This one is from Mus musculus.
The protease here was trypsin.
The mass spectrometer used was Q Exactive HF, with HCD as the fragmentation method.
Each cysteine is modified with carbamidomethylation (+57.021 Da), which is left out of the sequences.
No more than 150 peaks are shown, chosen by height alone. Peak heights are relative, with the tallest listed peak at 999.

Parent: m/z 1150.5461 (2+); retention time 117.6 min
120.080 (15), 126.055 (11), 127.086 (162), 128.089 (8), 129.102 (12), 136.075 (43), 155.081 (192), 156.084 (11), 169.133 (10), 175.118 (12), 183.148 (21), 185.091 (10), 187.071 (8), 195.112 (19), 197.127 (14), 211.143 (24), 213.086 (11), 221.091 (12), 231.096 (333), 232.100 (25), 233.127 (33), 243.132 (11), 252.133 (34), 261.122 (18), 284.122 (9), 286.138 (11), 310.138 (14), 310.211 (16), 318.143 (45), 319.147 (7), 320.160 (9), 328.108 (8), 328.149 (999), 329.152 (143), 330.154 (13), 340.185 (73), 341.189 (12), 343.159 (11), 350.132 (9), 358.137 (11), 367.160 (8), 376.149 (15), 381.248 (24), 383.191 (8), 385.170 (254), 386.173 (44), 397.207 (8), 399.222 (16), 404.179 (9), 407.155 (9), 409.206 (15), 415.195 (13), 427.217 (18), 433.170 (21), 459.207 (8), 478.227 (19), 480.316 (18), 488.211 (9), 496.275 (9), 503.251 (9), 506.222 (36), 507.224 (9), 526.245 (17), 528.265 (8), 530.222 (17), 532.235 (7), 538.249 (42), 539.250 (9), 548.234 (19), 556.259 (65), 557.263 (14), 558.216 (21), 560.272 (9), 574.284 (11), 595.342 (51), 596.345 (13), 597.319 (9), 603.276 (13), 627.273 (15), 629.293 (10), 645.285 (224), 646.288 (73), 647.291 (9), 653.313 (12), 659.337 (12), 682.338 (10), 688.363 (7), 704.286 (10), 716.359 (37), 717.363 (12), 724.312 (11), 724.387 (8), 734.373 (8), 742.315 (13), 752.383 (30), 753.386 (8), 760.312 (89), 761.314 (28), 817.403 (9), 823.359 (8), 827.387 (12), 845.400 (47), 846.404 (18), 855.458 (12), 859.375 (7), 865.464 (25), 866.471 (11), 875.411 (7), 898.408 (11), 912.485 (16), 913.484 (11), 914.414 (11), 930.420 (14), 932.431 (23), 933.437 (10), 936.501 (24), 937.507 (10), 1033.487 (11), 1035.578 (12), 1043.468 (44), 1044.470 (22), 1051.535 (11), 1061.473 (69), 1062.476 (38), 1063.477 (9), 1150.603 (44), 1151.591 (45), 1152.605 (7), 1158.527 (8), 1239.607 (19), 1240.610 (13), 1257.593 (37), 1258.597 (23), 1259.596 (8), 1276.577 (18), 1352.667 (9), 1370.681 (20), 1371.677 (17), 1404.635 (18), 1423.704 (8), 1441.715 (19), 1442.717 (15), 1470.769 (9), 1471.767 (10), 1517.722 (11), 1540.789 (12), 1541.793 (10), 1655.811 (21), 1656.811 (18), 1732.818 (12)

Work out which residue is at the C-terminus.
That is aspartate (D).

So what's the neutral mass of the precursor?
That works out to 2299.078 Da: (m/z − 1.00728) × 2.

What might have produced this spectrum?
YGVGEPLESEPVLAVDPYGPPD (0.99)

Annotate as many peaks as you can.
328.149 = y3 | 231.096 = y2 | 385.170 = y4 | 645.285 = y6 | 155.081 = int GP | 127.086 = int GP-CO | 329.152 = y3 13C | 760.312 = y7 | 340.185 = int EPL | 646.288 = y6 13C | 1061.473 = b10 | 556.259 = int PLESE | 595.342 = int PVLAVD | 845.400 = b8 | 318.143 = int PYG | 386.173 = y4 13C | 1043.468 = b10-H2O | 136.075 = Imm-Y | 1062.476 = b10 13C | 716.359 = b7 | 1257.593 = b12 | 506.222 = b5 | 252.133 = int GPP | 233.127 = int PY-CO | 761.314 = y7 13C | 232.100 = y2 13C | 211.143 = int PL | 381.248 = int PVLA | 1258.597 = b12 13C | 932.431 = b9 | 1044.470 = b10-H2O 13C | 183.148 = int PL-CO | 1655.811 = b16 | 433.170 = int DPYG | 1370.681 = b13 | 548.234 = y5 | 195.112 = int PP | 1441.715 = b14 | 478.227 = a5 | 427.217 = int PLES | 846.404 = b8 13C | 1656.811 = b16 13C | 261.122 = int PY | 480.316 = int PVLAV | 530.222 = y5-H2O | 1371.677 = b13 13C | 310.211 = int PVL | 399.222 = int LAVD | 1442.717 = b14 13C | 627.273 = y6-H2O | 376.149 = int DPY | 310.138 = y3-H2O | 557.263 = int PLESE 13C | 197.127 = int PV | 930.420 = y9 | 603.276 = b6 | 596.345 = int PVLAVD 13C | 330.154 = y3 13C2 | 415.195 = int PYGP | 1540.789 = b15 | 717.363 = b7 13C | 653.313 = int PLESEP | 827.387 = b8-H2O | 341.189 = int EPL 13C | 221.091 = b2 | 156.084 = int GP 13C | 343.159 = int GVGE | 286.138 = int VGE | 213.086 = y2-H2O | 914.414 = b9-H2O | 243.132 = int LE | 169.133 = int PV-CO | 1541.793 = b15 13C | 933.437 = b9 13C | 320.160 = b3 | 507.224 = b5 13C | 1352.667 = b13-H2O | 817.403 = a8 | 1063.477 = b10 13C2 | 647.291 = y6 13C2 | 284.122 = int GEP | 488.211 = b5-H2O | 187.071 = int GE | 1259.596 = b12 13C2 | 128.089 = int GP-CO 13C | 397.207 = int GEPL | 383.191 = int VGEP | 1158.527 = b11 | 459.207 = int LESE | 367.160 = y4-H2O | 1423.704 = b14-H2O | 319.147 = int PYG 13C | 859.375 = y8 | 688.363 = a7